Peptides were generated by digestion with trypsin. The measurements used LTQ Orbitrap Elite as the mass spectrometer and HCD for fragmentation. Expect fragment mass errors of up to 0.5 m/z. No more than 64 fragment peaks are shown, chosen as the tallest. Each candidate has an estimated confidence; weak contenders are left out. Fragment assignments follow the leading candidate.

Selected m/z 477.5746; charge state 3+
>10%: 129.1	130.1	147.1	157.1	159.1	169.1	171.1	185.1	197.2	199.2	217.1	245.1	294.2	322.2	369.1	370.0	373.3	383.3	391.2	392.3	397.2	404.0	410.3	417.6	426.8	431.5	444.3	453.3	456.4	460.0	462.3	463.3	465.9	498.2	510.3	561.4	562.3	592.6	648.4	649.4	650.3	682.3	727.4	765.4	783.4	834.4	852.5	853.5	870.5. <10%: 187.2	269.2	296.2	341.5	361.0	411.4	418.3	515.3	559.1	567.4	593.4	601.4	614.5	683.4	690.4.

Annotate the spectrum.
147.1 = y1 +K | 294.2 = y2 +F | 391.2 = y3 +P | 462.3 = y4 +A | 561.4 = y5 +V | 648.4 = y6 +S | 185.1 = b2 +AL | 322.2 = b3 +H | 453.3 = b4 +M | 510.3 = b5 +G | 567.4 = b6 +G | 682.3 = b7 +D | 783.4 = b8 +T | 129.1 = y1-H2O | 444.3 = y4-H2O | 765.4 = b8-H2O | 157.1 = a2 | 463.3 = y4 iso1 | 562.3 = y5 iso1 | 649.4 = y6 iso1 | 683.4 = b7 iso1

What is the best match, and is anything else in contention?
1. ALHMGGDTSVAPFK (0.99)

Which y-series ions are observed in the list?
y1, y2, y3, y4, y5 and y6.

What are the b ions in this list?
b2, b3, b4, b5, b6, b7 and b8.

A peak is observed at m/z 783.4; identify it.
That peak, m/z 783.4, is b8: the first 8 residues (ALHMGGDT), charge 1+.